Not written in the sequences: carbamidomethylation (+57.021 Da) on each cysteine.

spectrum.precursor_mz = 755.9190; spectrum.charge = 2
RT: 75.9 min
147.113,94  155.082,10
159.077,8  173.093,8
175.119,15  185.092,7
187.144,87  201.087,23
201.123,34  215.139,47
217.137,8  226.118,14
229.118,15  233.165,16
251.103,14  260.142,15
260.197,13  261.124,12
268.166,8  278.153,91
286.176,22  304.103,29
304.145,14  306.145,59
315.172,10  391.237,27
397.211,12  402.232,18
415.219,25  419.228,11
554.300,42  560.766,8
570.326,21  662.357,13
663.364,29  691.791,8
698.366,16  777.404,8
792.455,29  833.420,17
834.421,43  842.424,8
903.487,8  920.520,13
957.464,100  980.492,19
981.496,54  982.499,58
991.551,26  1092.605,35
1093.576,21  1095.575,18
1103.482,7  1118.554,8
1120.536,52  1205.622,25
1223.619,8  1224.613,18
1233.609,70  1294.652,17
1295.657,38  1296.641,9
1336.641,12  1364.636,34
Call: TGFITAQGFQTVLK (high)
Chemical formula: C70H111N17O20
Theoretical neutral mass: 1509.8191 Da
Observed mass: 1509.823 Da
Order not fixed by the main ion series: T1-G2, G8-V12
Ions assigned: 147.113 = y1 +K; 260.197 = y2 +L; 792.455 = y7; 920.520 = y8 +Q; 991.551 = y9 +A; 1092.605 = y10 +T; 159.077 = b2 +TG; 306.145 = b3 +F; 419.228 = b4 +I; 903.487 = y8-NH3; 278.153 = a3
Likely interfering peptide: TIAEIFGNPNYLR/2 at m/z 754.40, with 175.119 = y1; 215.139 = b2; 286.176 = b3; 415.219 = b4; 662.357 = y5; 980.492 = y8; 1093.576 = y9

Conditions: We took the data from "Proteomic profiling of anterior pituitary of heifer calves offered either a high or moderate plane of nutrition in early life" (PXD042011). Taxonomy: Bos taurus. Conditions of this sample: material: anterior pituitary; time: 21 weeks of age. The protease here was trypsin. MS/MS on Q Exactive HF, fragmentation by HCD.